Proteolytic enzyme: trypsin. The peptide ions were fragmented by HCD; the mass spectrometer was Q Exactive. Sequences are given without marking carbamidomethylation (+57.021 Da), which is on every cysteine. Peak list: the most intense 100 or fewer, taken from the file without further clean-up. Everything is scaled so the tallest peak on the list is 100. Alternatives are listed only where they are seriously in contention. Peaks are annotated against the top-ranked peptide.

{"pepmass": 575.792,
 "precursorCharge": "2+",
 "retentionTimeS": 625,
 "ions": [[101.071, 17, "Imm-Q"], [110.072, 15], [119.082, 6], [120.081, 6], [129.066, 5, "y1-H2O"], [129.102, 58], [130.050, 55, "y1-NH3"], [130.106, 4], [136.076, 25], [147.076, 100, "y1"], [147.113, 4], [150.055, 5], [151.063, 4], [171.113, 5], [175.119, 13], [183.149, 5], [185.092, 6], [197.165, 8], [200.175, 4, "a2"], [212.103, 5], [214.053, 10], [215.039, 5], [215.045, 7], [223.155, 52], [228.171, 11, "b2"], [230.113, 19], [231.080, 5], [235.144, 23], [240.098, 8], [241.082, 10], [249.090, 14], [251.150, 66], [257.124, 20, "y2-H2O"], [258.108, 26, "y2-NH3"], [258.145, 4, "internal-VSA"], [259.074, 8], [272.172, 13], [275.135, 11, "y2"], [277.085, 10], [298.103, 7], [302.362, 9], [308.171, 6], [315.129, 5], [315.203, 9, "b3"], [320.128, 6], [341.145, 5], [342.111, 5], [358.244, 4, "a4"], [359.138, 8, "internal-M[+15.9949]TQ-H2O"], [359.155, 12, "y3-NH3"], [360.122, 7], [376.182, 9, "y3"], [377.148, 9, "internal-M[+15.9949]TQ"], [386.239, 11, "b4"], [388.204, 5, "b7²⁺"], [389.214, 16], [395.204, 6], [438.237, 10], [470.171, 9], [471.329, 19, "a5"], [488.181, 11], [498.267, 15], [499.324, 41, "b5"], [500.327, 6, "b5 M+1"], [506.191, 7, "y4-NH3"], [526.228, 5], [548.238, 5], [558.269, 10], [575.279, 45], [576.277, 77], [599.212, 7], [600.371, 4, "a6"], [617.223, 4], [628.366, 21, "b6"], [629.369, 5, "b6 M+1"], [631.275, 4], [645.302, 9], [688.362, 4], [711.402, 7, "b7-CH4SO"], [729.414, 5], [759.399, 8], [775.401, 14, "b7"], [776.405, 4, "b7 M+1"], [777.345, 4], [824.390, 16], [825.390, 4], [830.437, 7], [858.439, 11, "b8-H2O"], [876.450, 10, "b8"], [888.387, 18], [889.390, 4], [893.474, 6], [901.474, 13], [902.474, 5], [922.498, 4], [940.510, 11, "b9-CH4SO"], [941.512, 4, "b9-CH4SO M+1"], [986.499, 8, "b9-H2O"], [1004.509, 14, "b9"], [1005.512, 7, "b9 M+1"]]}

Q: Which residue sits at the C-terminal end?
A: Residue: glutamine (Q).

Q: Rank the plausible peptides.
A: KVSAIEM[+15.9949]TQQ, probability 99%

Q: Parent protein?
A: DotF (dotF, O54615), residues 127 to 136; the same sequence is also encoded elsewhere (other genes: 1).

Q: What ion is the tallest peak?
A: mz=147.076; ion=y1; description=the last residue (Q), charge 1+